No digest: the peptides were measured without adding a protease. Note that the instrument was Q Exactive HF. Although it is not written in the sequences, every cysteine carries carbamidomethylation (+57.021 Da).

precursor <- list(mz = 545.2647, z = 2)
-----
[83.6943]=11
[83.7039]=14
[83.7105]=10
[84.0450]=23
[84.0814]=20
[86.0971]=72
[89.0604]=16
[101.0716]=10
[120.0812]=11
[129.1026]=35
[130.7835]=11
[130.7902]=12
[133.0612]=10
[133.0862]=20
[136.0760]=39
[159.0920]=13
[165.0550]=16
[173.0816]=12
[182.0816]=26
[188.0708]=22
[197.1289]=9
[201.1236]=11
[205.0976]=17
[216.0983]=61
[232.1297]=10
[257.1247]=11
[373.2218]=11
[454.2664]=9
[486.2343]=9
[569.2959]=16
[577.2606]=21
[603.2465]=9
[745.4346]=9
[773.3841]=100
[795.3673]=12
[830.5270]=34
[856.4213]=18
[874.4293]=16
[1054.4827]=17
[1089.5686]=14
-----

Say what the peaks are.
Imm-E-H2O (84.0450), Imm-K-NH3 (84.0814), Imm-W (159.0920), y1+ (205.0976), b2+ (216.0983), int PVKE (454.2664), int PVKED (569.2959), y4+ (577.2606), y6+ (773.3841), y7-H2O+ (856.4213), y7+ (874.4293)

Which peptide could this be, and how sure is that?
#1 TNTPVKEDW (99%)

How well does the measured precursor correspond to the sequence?
theoretical_mz=545.2642; error=+0.9 ppm.

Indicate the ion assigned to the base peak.
The ion at m/z 773.3841 is y6+, corresponding to the last 6 residues (PVKEDW), charge 1+.

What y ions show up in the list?
y1, y4, y6 and y7.

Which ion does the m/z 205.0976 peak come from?
The annotation at m/z 205.0976 is y1+, which stands for the last residue (W), charge 1+.